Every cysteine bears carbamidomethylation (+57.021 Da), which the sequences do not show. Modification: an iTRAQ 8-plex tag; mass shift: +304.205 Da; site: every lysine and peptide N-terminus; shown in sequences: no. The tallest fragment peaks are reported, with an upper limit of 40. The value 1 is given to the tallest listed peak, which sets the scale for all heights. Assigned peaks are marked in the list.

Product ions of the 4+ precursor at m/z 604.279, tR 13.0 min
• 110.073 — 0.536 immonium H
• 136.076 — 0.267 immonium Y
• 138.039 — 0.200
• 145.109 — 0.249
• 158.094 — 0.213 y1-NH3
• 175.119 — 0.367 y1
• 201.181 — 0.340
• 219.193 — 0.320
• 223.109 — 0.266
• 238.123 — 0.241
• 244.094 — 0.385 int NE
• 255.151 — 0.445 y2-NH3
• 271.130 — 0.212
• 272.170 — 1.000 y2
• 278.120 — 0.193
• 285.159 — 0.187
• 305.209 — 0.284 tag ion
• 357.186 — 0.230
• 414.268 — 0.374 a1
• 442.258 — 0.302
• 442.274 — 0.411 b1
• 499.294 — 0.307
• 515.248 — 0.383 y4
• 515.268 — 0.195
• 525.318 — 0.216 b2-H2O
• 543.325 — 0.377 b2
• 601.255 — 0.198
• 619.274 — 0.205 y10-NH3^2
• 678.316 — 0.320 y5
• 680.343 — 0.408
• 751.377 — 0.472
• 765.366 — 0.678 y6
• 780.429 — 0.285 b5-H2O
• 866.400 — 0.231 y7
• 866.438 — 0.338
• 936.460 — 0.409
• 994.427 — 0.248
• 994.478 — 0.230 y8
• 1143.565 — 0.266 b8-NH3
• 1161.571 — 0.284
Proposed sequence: HTPGTFTNEMQTSYNEPR
Probability correct: 0.60
Lower-ranked matches: HTPGTFTNQMQTSYNEPR picked at isotope +1 - 0.40
Measured neutral mass: 2413.087 Da

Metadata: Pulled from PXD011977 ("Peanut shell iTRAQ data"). The analysed material came from Arachis hypogaea. Sample conditions: run type: fraction series; material: shell; extract: high-pH reversed-phase peptide fraction; itraq channels: mixed treatment conditions. The peptides result from digestion with trypsin. Instrument used: TripleTOF 5600.